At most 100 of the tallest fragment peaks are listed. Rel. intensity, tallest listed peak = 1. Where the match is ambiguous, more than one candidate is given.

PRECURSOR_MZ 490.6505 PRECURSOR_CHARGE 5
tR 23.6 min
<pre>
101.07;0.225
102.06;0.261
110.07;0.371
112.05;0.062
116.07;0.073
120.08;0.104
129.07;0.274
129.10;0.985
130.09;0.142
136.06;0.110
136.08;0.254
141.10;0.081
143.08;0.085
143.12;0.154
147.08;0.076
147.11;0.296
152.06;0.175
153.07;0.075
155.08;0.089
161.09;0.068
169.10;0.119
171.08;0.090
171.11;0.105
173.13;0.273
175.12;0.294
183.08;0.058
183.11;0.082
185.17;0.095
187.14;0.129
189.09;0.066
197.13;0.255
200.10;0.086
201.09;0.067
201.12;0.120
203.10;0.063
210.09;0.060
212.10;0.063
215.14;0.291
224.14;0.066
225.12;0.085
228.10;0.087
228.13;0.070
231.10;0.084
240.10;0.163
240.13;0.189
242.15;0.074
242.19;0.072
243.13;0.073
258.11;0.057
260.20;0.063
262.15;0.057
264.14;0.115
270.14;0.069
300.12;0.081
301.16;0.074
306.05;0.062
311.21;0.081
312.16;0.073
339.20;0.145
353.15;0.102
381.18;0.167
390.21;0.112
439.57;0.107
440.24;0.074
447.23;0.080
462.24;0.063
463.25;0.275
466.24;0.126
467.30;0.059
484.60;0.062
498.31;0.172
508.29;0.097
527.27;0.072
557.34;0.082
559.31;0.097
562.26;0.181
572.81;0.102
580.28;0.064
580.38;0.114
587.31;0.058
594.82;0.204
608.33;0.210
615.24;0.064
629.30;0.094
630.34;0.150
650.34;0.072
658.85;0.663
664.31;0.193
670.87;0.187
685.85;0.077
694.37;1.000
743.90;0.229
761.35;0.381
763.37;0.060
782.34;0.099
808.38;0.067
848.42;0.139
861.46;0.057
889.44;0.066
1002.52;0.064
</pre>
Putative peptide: ELSSTEAGSTVAGAALRPSHHSQR (prob. 90%)
Modified residues: none | Explained intensity: 37% | Cleavages seen: 11 of 23 | Protein match: FK506-binding protein 15 (FKBP15, Q5T1M5) | Location: 1137-1160 | Residues whose order the peaks leave open: E1-L2, S3-T10, L16-R17, P18-H20, S22-Q23
Interpreted peaks: 101.07 imm Q | 102.06 a1 | 110.07 imm H | 175.12 y1 | 200.10 int AGA | 215.14 a2 | 225.12 b2-18 | 228.13 int VAG | 240.10 int EAG-18 | 243.13 b2 | 258.11 int EAG | 264.14 y4^2 | 312.16 b3-18 | 390.21 y3 | 439.57 y12^3 | 463.25 y13^3 | 527.27 y4 | 559.31 y9^2 | 594.82 y10^2 | 630.34 y11^2 | 650.34 y12-17^2 | 658.85 y12^2 | 685.85 y13-17^2 | 694.37 y13^2 | 743.90 y14^2 | 848.42 y7

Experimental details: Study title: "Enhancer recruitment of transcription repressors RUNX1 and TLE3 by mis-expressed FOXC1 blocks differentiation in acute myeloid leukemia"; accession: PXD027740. The sample derives from Homo sapiens. Conditions of this sample: strain: Fujioka; material: cultured cells, crosslinked nuclear lysate; clinical group: acute myeloid leukemia; treatment: FOXC1 antibody pull-down; extract: RIME immunoprecipitate. The enzyme used for digestion was trypsin. Note that the data were acquired on Q Exactive with HCD fragmentation.